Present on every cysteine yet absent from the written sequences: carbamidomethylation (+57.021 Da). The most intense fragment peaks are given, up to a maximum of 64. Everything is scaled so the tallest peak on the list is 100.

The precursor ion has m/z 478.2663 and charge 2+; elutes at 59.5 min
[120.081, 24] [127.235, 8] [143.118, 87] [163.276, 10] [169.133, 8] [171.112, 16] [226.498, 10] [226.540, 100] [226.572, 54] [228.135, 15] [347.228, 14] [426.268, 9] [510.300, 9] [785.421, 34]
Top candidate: GLGAFYSIK
Match probability: 99%
Elemental formula: C46H70N10O12
Intensity explained: 50%
Backbone bonds with an ion: 4 of 8
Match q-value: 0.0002
From protein: Enolase (eno, A0A1M7RZQ5)
Protein positions: 422-430
Species: Fervidobacterium gondwanense
Neutral mass: 954.518 Da
Order taken from the database: G1-L2, A4-F5, S7-K9
Matched peaks: 120.081: immonium F | 143.118: a2 | 171.112: b2 | 228.135: b3 | 347.228: y3 | 510.300: y4 | 785.421: y7

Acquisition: Derived from Fervidobacterium gondwanense DSM 13020. Sample conditions: strain: DSM 13020; genome: CP126501. Digested with trypsin. Instrument = Orbitrap Exploris 480.